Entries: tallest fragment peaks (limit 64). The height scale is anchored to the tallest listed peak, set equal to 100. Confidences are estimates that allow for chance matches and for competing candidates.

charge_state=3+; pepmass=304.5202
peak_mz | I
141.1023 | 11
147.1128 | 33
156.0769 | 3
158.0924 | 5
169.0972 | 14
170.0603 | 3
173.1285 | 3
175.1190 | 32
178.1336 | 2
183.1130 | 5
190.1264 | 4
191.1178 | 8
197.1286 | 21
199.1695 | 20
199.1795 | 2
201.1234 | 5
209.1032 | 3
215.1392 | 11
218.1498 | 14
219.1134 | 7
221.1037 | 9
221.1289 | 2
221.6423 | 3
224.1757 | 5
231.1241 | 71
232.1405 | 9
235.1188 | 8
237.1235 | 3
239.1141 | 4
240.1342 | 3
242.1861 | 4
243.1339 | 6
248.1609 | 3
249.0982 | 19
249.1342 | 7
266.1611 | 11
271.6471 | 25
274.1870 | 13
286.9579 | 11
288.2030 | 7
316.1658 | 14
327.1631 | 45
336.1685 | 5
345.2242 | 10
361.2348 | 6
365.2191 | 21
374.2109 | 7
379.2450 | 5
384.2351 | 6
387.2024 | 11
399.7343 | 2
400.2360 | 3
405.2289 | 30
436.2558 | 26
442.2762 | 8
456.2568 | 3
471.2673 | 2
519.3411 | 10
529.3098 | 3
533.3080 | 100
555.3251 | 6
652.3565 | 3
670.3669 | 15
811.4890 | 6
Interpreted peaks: y1 at 147.1128 | y3^2+ at 183.1130 | b3^2+ at 190.1264 | y2-NH3 at 201.1234 | y2 at 218.1498 | b2-H2O at 224.1757 | b2 at 242.1861 | internal PAF at 316.1658 | b3-H2O at 361.2348 | y3 at 365.2191 | b3 at 379.2450 | internal PAFA at 387.2024 | y7^2+ at 399.7343 | y4 at 436.2558 | y5 at 533.3080 | y6 at 670.3669
Shortlist: {"LKHPAFAK": "99%"}
Monoisotopic mass: 910.5389 Da; Explained intensity: 35%; Cleavages seen: 7 of 7; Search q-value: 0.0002; Protein's organism: Mus musculus; Measured neutral mass: 910.539 Da; Residues the ladder does not order: none

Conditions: Derived from Mus musculus. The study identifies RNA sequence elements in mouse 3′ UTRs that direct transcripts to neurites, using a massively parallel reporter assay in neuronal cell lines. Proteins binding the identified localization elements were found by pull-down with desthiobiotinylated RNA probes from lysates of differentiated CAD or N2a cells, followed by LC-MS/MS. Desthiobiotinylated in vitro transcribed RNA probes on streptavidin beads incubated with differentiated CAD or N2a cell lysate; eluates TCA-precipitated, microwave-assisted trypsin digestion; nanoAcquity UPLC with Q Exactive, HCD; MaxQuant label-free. Digestion was done with trypsin. Data were collected on Q Exactive HF. Charge deconvolution was applied to those fragments whose charge was readable.